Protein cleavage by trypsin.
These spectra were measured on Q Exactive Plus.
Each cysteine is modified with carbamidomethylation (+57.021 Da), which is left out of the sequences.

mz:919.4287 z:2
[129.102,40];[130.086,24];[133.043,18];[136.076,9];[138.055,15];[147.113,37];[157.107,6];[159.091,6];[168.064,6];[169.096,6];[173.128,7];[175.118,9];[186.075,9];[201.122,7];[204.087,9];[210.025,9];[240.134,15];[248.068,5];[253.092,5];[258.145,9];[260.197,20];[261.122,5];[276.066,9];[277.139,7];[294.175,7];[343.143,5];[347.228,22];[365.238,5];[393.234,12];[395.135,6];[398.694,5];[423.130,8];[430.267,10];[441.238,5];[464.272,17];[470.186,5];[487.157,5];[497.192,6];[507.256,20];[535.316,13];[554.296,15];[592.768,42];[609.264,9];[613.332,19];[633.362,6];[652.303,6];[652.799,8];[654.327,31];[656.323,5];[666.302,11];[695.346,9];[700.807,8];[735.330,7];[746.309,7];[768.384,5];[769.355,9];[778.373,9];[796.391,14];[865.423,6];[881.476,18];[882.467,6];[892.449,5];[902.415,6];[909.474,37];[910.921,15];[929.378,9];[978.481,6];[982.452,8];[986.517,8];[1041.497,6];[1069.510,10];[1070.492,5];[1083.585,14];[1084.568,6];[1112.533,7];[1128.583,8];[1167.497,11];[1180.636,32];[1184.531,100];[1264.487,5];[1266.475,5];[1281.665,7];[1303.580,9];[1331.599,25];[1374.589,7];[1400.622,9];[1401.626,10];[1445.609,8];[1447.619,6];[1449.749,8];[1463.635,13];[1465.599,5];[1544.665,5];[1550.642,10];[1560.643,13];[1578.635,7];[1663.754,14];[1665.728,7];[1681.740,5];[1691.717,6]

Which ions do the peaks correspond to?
[(147.113, "y1 +K"), (260.197, "y2 +L"), (347.228, "y3 +S"), (507.256, "y4 +C"), (654.327, "y5 +F"), (769.355, "y6 +D"), (929.378, "y7 +C"), (1374.589, "y11"), (1445.609, "y12 +A"), (1544.665, "y13 +V"), (1681.740, "y14 +H"), (393.234, "b3 +RHV"), (464.272, "b4 +A"), (535.316, "b5 +A"), (695.346, "b6 +C"), (796.391, "b7 +T"), (398.694, "b7 2+"), (909.474, "b8 +L"), (1069.510, "b9 +C"), (1184.531, "b10 +D"), (592.768, "b10 2+"), (1331.599, "b11 +F"), (666.302, "b11 2+"), (746.309, "b12 2+ +C"), (1578.635, "b13 +S"), (1691.717, "b14 +L"), (129.102, "y1-H2O"), (130.086, "y1-NH3"), (1663.754, "y14-H2O"), (277.139, "b2-NH3"), (778.373, "b7-H2O"), (892.449, "b8-NH3"), (1167.497, "b10-NH3"), (1560.643, "b13-H2O"), (365.238, "a3"), (881.476, "a8"), (910.921, "parent-NH3 2+"), (173.128, "int. SL-CO"), (201.122, "int. SL"), (248.068, "int. CS"), (276.066, "int. CD"), (395.135, "int. FCS"), (423.130, "int. CDF"), (133.043, "imm. C(cam)")]

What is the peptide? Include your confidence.
RHVAACTLCDFCSLK (prob. 99%)

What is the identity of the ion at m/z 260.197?
For m/z 260.197, the assignment is y2: the last 2 residues (LK), charge 1+.

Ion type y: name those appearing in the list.
y1, y2, y3, y4, y5, y6, y7, y11, y12, y13 and y14.